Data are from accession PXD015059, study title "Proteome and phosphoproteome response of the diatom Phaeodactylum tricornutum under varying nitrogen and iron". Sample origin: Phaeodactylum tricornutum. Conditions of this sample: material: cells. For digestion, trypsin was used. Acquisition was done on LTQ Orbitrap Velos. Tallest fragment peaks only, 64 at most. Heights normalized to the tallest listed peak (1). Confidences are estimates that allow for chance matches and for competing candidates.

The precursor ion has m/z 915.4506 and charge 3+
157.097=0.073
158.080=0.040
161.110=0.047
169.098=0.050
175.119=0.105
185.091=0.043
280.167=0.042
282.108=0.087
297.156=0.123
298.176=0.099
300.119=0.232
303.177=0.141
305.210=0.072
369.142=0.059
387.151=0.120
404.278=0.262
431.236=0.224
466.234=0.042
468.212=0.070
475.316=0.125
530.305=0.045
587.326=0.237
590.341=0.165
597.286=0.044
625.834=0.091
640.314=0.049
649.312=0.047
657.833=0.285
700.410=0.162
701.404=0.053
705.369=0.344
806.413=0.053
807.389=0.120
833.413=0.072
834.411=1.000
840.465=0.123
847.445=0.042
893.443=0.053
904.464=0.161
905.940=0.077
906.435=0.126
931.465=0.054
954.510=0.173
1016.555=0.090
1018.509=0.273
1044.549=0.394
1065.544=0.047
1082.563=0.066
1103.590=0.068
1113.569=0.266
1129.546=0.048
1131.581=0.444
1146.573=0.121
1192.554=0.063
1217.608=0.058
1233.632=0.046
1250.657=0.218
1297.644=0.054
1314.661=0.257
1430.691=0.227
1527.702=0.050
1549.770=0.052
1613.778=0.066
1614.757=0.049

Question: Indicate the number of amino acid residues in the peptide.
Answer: 24 amino acid residues.

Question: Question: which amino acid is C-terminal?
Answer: Arginine, written R.

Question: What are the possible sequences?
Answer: [+304.2054]-VADDEPLSPSDPAQNGM[+15.9949]LGVQGAR
Est. probability: 99%

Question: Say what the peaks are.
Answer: 157.097 is internal-GV, 169.098 is internal-PA, 175.119 is y1, 185.091 is internal-SP, 280.167 is internal-PLS-H2O, 282.108 is internal-PSD-H2O, 297.156 is internal-PAQ, 298.176 is internal-PLS, 300.119 is internal-PSD, 303.177 is y3, 305.210 is intact tag, 387.151 is internal-SPSD, 404.278 is b1, 431.236 is y4, 468.212 is internal-PSDPA, 475.316 is b2, 530.305 is y5, 587.326 is y6, 590.341 is b3, 597.286 is internal-PLSPSD, 625.834 is y13-CH4SO^2, 649.312 is y13-NH3^2, 657.833 is y13^2, 700.410 is y7, 705.369 is b4, 807.389 is y16^2, 834.411 is b5, 840.465 is y9-CH4SO, 847.445 is y8, 904.464 is y9, 931.465 is b6, 954.510 is y10-CH4SO, 1016.555 is a7, 1018.509 is y10, 1044.549 is b7, 1082.563 is y11-CH4SO, 1103.590 is a8, 1113.569 is b8-H2O, 1129.546 is y11-NH3, 1131.581 is b8, 1146.573 is y11, 1217.608 is y12, 1250.657 is y13-CH4SO, 1297.644 is b10-H2O, 1314.661 is y13, 1430.691 is b11, 1549.770 is y16-CH4SO, 1613.778 is y16

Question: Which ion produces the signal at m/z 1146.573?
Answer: The ion y11 accounts for m/z 1146.573: the last 11 residues (QNGMLGVQGAR), charge 1+.

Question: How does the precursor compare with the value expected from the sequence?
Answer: The calculated m/z is 915.4536, so the error is -3.3 ppm.

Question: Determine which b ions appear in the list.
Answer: b1, b2, b3, b4, b5, b6, b7, b8 and b11.

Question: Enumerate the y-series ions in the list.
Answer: y1, y3, y4, y5, y6, y7, y8, y9, y10, y11, y12, y13 and y16.